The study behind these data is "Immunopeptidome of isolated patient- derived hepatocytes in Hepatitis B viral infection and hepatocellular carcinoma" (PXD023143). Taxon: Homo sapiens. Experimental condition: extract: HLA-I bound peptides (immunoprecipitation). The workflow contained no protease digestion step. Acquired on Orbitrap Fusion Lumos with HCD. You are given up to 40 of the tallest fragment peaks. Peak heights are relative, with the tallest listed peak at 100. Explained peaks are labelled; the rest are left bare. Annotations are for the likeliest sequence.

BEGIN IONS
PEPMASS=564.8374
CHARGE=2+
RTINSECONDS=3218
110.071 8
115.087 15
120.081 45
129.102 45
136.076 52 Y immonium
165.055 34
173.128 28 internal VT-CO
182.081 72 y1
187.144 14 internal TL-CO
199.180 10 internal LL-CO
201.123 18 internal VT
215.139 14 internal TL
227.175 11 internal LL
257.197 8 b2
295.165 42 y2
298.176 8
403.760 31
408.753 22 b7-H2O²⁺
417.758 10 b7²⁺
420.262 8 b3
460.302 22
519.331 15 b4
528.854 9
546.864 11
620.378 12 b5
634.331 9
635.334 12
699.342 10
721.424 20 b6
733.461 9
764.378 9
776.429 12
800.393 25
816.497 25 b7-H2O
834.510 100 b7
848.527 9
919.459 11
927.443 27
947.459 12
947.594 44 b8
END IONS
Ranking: {"KKYVTTLLY": "almost certain"}
Mods: none; Formula: C55H89N11O14; Precursor mass error: +1.1 ppm; Backbone bonds with an ion: 7 of 8; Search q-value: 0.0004; Observed mass: 1127.660 Da; Residues whose order the peaks leave open: none